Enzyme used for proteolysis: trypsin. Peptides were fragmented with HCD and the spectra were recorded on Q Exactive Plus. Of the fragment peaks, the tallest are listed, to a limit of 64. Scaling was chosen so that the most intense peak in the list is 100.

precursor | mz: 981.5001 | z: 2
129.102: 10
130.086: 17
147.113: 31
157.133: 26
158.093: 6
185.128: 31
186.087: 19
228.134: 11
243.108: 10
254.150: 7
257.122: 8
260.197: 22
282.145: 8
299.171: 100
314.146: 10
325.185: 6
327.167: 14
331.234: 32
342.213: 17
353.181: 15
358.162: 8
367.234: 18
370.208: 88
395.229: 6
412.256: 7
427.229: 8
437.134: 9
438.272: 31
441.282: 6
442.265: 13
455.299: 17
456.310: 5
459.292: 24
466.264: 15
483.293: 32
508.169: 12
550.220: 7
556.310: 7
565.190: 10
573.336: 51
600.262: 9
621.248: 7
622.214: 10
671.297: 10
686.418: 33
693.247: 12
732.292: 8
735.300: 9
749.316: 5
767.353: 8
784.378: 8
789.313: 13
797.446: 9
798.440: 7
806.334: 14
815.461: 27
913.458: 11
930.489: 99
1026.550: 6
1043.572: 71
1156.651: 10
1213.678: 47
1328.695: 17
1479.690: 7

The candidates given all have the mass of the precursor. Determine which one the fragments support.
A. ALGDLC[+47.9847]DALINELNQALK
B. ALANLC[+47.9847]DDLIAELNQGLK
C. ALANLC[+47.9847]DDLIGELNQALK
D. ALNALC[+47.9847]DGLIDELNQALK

D: ALNALC[+47.9847]DGLIDELNQALK. Looking at matched b and y ions, we get 9 for A, 9 for B, 14 for C and 19 for D.

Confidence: high
Peak annotations: 299.171 is b3 | 930.489 is y8 | 370.208 is b4 | 1043.572 is y9 | 573.336 is y5 | 1213.678 is y11 | 686.418 is y6 | 483.293 is b5 | 331.234 is y3 | 185.128 is b2 | 147.113 is y1 | 815.461 is y7 | 157.133 is a2 | 459.292 is y4 | 260.197 is y2 | 186.087 is internal NA | 342.213 is a4 | 1328.695 is y12 | 130.086 is y1-NH3 | 455.299 is a5 | 466.264 is b5-NH3 | 353.181 is b4-NH3 | 806.334 is b8 | 789.313 is b8-NH3 | 442.265 is y4-NH3 | 913.458 is y8-NH3 | 228.134 is internal LN | 129.102 is y1-H2O | 314.146 is internal NQA | 1156.651 is y10 | 243.108 is internal NQ | 437.134 is internal LC[+47.9847]DG | 797.446 is y7-H2O | 732.292 is b7-NH3 | 358.162 is internal IDE | 282.145 is b3-NH3 | 427.229 is internal LNQA | 412.256 is internal LNAL | 556.310 is y5-NH3 | 798.440 is y7-NH3 | 1479.690 is y13 | 1026.550 is y9-NH3 | 158.093 is internal NA-CO | 441.282 is y4-H2O | 749.316 is b7